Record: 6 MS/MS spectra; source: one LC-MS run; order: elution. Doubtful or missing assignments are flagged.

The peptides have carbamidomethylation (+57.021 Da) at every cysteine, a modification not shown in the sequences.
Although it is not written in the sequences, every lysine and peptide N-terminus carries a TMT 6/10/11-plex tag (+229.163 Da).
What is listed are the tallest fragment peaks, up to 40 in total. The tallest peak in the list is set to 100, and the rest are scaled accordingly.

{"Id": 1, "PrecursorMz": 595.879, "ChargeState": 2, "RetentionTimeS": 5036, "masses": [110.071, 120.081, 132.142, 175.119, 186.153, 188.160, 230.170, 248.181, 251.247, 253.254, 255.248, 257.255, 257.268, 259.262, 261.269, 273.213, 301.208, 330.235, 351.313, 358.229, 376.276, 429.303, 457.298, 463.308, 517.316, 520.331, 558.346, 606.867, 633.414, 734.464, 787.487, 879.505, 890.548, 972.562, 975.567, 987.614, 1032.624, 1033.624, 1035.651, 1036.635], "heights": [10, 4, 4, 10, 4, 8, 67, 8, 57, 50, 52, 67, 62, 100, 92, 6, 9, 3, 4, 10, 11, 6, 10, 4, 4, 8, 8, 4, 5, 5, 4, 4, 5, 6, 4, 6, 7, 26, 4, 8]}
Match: AGVTLGSK (prob. 0.90)
Modified residues: only the fixed ones | Formula: C47[13C]8H97N11[15N]2O15 | Calculated monoisotopic mass: 1189.7436 Da | Backbone bonds with an ion: 7 of 7
Peaks accounted for: 376.276 y1 +K, 463.308 y2 +S, 520.331 y3 +G, 633.414 y4 +L, 734.464 y5 +T, 890.548 y7 +GV, 301.208 b1 +A, 358.229 b2 +G, 457.298 b3 +V, 558.346 b4 +T, 273.213 a1, 330.235 a2, 429.303 a3, 230.170 intact tag

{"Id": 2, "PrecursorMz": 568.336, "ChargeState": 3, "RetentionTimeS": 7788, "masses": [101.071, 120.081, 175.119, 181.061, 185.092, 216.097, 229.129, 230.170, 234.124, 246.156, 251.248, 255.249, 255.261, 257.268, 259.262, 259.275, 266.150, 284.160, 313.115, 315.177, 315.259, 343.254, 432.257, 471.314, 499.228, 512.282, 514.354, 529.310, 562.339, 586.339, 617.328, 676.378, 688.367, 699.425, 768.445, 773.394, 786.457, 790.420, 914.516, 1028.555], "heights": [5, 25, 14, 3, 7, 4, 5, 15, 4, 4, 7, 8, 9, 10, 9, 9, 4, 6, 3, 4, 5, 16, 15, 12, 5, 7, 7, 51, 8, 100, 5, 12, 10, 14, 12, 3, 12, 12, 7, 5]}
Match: VCQALINIEGK (prob. 0.65)
Peaks accounted for: 562.339 y3 +EGK, 617.328 b3 +VCQ, 688.367 b4 +A, 914.516 b6 +LI, 101.071 Q immonium, 230.170 intact tag
Probable second peptide in the scan: LQDISQNFPSVAR, 3+, precursor 568.65. Ions: 175.119 y1, 246.156 y2, 432.257 y4, 471.314 b2, 529.310 y5, 586.339 b3, 676.378 y6, 699.425 b4, 786.457 b5, 790.420 y7, 1028.555 b7

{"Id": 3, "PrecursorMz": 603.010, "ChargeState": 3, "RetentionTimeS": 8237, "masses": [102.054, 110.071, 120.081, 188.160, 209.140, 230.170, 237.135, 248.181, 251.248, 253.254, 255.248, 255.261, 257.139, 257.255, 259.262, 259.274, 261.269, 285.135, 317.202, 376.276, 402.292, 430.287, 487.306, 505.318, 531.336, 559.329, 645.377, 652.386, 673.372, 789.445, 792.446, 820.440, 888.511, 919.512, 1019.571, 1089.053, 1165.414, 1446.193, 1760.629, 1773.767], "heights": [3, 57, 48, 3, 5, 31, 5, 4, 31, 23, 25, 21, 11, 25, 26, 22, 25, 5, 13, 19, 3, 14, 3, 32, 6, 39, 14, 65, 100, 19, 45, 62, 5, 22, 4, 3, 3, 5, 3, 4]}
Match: SLENFVVHFEK (prob. 0.99)
Modified residues: only the fixed ones | Formula: C79[13C]8H133N17[15N]2O22 | Calculated monoisotopic mass: 1806.0082 Da | Backbone bonds with an ion: 10 of 10
Peaks accounted for: 376.276 y1 +K, 505.318 y2 +E, 652.386 y3 +F, 789.445 y4 +H, 888.511 y5 +V, 317.202 b1 +S, 430.287 b2 +L, 559.329 b3 +E, 673.372 b4 +N, 820.440 b5 +F, 919.512 b6 +V, 487.306 y2-H2O, 402.292 a2, 531.336 a3, 645.377 a4, 792.446 a5, 209.140 internal VH-CO, 237.135 internal VH, 257.139 internal HF-CO, 285.135 internal HF, 102.054 E immonium, 110.071 H immonium, 120.081 F immonium, 230.170 intact tag

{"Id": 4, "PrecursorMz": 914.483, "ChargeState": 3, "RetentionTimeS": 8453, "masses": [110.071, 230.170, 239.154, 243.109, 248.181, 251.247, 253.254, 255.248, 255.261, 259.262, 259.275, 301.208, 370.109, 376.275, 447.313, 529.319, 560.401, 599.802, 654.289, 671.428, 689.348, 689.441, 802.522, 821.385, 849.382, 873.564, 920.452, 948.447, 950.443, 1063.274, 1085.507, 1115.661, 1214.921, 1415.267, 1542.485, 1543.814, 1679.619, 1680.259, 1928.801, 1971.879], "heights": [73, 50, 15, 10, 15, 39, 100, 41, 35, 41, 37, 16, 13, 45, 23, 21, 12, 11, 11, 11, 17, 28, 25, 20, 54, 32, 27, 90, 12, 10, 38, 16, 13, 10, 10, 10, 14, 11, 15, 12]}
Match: AIDCCVHLNQWNQAIELAK (prob. 0.99)
Modified residues: only the fixed ones | Formula: C114[13C]8H195N31[15N]2O34S2 | Calculated monoisotopic mass: 2740.4195 Da | Backbone bonds with an ion: 14 of 18
Peaks accounted for: 376.275 y1 +K, 447.313 y2 +A, 560.401 y3 +L, 689.441 y4 +E, 802.522 y5 +I, 873.564 y6 +A, 1115.661 y8 +NQ, 301.208 b1 +A, 529.319 b3 +ID, 689.348 b4 +C, 849.382 b5 +C, 948.447 b6 +V, 1085.507 b7 +H, 599.802 b8²⁺ +L, 671.428 y4-H2O, 821.385 a5, 920.452 a6, 243.109 internal NQ, 110.071 H immonium, 230.170 intact tag

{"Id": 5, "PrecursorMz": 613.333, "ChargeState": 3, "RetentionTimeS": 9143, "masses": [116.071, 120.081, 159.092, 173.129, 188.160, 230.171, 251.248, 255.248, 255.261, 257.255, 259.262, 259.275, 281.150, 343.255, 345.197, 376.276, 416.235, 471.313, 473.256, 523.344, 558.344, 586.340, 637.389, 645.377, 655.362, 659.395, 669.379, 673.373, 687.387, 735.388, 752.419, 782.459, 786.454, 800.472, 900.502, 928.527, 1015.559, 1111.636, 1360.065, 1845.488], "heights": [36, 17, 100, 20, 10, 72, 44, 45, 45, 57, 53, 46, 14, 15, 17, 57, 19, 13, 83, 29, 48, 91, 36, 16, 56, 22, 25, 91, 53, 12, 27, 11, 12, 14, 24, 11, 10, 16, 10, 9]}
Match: DAGISINWDNFK (prob. 0.99)
Modified residues: only the fixed ones | Formula: C78[13C]8H130N18[15N]2O24 | Calculated monoisotopic mass: 1836.9776 Da | Backbone bonds with an ion: 11 of 11
Peaks accounted for: 376.276 y1 +K, 523.344 y2 +F, 637.389 y3 +N, 752.419 y4 +D, 345.197 b1 +D, 416.235 b2 +A, 473.256 b3 +G, 586.340 b4 +I, 673.373 b5 +S, 786.454 b6 +I, 900.502 b7 +N, 735.388 y4-NH3, 655.362 b5-H2O, 558.344 a4, 645.377 a5, 120.081 F immonium, 159.092 W immonium, 230.171 intact tag

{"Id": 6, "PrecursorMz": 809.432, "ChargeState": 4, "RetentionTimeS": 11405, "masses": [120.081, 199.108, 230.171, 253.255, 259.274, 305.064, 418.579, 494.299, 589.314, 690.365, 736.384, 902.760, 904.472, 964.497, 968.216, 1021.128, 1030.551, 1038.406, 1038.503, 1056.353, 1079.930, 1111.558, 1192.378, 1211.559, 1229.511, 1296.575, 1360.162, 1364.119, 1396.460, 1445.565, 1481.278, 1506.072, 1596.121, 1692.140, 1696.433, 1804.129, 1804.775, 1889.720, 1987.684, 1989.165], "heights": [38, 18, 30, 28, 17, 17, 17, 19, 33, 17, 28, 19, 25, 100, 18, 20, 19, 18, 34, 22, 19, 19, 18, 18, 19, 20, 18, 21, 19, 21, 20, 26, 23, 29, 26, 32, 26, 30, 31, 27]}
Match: SSQGFLDIQGQPPTVVVTLPNYAVDFGR (prob. 0.60)
Peaks accounted for: 1038.503 y9, 589.314 b4, 736.384 b5 +F, 964.497 b7 +LD, 494.299 internal PPTVV, 120.081 F immonium, 230.171 intact tag

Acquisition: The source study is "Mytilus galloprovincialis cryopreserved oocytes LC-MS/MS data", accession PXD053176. Species of origin: Mytilus galloprovincialis. Experimental condition: material: oocytes; multiplexed conditions: seawater control, DMSO 1.5 M, ethylene glycol 1.5 M, each cryoprotectant with flash freezing or monitored slow freezing; fraction: 6. For digestion, trypsin was used. The data come from LTQ Orbitrap Elite.